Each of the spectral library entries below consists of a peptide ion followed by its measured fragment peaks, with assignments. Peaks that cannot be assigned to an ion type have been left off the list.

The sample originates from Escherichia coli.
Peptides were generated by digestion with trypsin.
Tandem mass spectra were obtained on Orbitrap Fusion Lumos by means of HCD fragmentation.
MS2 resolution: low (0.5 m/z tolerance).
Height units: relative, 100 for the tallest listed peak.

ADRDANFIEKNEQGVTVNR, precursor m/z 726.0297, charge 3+
120.2 57 imm(F)
175.2 69 y1
388.2 28 y3
489.3 43 y4
628.4 31 y11-H2O(2+) or y6-NH3
643.3 70 b6
644.2 37 b6 M+1
645.3 99 y6
646.4 41 y6 M+1
756.3 27 y7-NH3
773.4 77 y7
774.4 33 y7 M+1
790.3 100 b7
791.3 49 b7 M+1
885.4 28 b8-H2O or y8-NH3
902.5 81 y8
903.4 90 b8
904.4 43 b8 M+1
1016.5 72 y9
1017.4 45 y9 M+1
1032.4 91 b9
1033.4 44 b9 M+1
1160.5 28 b10
ID confidence: 0.99

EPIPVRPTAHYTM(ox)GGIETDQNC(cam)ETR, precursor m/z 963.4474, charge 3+
110.4 67 imm(H)
136.3 100 imm(Y)
227.3 40 b2
276.4 48 y2
312.2 36 a3
672.9 30 b12-H2O(2+)
674.5 28 b6-H2O
679.5 31 y5
807.4 86 y6
808.4 43 y6 M+1
922.5 57 y7
923.5 38 y7 M+1
933.6 36 b17(2+) or a9
943.6 91 b9-H2O
1023.5 76 y8
1024.4 41 y8 M+1
1080.6 30 b10-H2O
1098.7 42 b10
1099.6 32 b10 M+1
1152.5 79 y9
1153.4 51 y9 M+1
1275.3 41 y22(2+)
ID confidence: 0.99